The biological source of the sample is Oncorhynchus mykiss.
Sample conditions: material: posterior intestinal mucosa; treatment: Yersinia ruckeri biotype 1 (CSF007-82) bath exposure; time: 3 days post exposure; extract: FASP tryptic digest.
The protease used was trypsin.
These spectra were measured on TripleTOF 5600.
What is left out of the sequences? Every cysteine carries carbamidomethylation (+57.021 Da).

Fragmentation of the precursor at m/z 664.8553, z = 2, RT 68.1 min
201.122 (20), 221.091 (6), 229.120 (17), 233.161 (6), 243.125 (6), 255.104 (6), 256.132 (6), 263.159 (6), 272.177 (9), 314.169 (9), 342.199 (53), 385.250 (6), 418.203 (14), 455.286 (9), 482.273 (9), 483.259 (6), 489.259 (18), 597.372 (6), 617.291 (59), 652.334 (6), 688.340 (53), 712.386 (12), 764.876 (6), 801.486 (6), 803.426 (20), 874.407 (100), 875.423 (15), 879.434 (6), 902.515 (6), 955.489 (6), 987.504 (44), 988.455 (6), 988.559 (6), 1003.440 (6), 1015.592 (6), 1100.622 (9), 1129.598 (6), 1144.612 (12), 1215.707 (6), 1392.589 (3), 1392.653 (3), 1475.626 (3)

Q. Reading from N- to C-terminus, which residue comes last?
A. R = arginine.

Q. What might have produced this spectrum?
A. DLLLWAGAAQDR
How sure: firm

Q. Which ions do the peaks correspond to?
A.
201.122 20 a2
221.091 6 ?
229.120 17 b2
233.161 6 ?
243.125 6 ?
255.104 6 ?
256.132 6 ?
263.159 6 ?
272.177 9 ?
314.169 9 ?
342.199 53 b3
385.250 6 ?
418.203 14 y3
455.286 9 b4
482.273 9 ?
483.259 6 ?
489.259 18 ?
597.372 6 ?
617.291 59 y6
652.334 6 ?
688.340 53 y7
712.386 12 ?
764.876 6 ?
801.486 6 ?
803.426 20 ?
874.407 100 y8
875.423 15 ?
879.434 6 ?
902.515 6 ?
955.489 6 ?
987.504 44 y9
988.455 6 ?
988.559 6 ?
1003.440 6 ?
1015.592 6 ?
1100.622 9 ?
1129.598 6 ?
1144.612 12 ?
1215.707 6 ?
1392.589 3 ?
1392.653 3 ?
1475.626 3 ?

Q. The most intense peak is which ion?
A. The peak at m/z 874.407 is y8: the last 8 residues (WAGAAQDR), charge 1+.

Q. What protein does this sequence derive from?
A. Spectrin, beta, non-erythrocytic 5 (A0A8C7TQQ7), residues 1188 to 1199; it is shared, with other genes numbering 1.

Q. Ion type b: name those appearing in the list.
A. b2, b3 and b4.

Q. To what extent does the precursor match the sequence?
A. That is an error of +5.7 ppm, since the calculated m/z is 664.8515.